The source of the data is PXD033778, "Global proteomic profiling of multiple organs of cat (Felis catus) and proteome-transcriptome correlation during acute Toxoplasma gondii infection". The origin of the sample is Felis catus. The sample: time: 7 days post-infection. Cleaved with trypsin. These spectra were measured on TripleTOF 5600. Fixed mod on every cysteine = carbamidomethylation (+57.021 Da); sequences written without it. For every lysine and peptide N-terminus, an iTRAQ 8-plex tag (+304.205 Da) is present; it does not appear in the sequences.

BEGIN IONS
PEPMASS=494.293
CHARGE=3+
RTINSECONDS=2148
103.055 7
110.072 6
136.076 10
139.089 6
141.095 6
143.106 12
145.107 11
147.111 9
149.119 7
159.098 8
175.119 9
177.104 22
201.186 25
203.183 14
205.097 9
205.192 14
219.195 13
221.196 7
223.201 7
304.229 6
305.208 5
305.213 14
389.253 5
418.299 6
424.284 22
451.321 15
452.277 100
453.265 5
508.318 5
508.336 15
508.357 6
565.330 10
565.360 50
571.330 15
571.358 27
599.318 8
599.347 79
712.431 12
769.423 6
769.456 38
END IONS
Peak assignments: y1 at 451.321, y2 at 508.336, y3 at 565.360, b1 at 452.277, b2 at 599.347, b3 at 712.431, b4 at 769.456, a1 at 424.284, a2 at 571.358, int(GF) at 205.097, intact tag at 305.213
Top candidate: FFIGFGGK
ID confidence: high, 99%
Chemical formula: C59[13C]14H109N15[15N]2O15 | Calculated mass: 1479.8699 Da | Stretches of unproven order: none